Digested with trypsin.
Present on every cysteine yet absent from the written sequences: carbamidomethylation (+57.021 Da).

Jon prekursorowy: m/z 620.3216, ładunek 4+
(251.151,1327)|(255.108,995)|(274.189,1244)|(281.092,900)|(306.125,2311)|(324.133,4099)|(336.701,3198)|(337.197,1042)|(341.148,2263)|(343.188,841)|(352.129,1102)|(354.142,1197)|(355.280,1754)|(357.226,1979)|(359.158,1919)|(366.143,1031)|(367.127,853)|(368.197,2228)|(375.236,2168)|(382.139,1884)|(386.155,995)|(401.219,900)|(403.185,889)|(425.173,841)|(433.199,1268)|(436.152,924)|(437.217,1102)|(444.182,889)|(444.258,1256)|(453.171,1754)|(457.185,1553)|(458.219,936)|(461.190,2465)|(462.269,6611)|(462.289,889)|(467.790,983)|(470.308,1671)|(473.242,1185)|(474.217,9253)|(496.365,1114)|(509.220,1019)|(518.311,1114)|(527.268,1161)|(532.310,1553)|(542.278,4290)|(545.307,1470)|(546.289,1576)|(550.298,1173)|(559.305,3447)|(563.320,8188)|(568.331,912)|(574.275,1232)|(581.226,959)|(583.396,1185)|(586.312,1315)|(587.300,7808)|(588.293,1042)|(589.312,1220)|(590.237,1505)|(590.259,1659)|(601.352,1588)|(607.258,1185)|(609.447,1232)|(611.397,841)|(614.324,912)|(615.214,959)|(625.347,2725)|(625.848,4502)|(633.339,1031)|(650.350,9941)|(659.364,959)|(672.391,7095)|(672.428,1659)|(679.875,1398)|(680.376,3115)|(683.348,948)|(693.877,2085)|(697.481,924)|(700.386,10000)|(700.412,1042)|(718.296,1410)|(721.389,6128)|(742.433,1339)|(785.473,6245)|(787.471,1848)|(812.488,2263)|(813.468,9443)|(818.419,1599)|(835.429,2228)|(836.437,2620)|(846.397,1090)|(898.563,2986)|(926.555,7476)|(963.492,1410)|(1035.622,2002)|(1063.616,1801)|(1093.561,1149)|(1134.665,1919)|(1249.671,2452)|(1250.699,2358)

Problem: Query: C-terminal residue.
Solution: Arginine, symbol R.

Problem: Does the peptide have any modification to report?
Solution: The answer is no.

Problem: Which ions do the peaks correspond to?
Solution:
- y2, 274.189
- y3, 375.236
- y4, 462.269
- y5, 563.320
- y6, 650.350
- y7, 721.389
- y8, 835.429
- y9, 963.492
- b4, 474.217
- b5, 587.300
- b6, 700.386
- b7, 813.468
- b8, 926.555
- b9, 1063.616
- b9++, 532.310
- b11, 1249.671
- b11++, 625.347
- b12++, 693.877
- y3-H2O, 357.226
- y4-H2O, 444.258
- y5-H2O, 545.307
- y5-NH3, 546.289
- y9-H2O++, 473.242
- b4-NH3, 457.185
- a5, 559.305
- a6, 672.391
- a7, 785.473
- a8, 898.563
- a9, 1035.622
- int LH, 251.151
- int HAD, 324.133
- int DHE, 382.139
- int LHAD, 437.217
- int HADH, 461.190
- int RILI, 496.365

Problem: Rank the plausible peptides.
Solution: AMDRILILHADHEQNASTSTVR - secure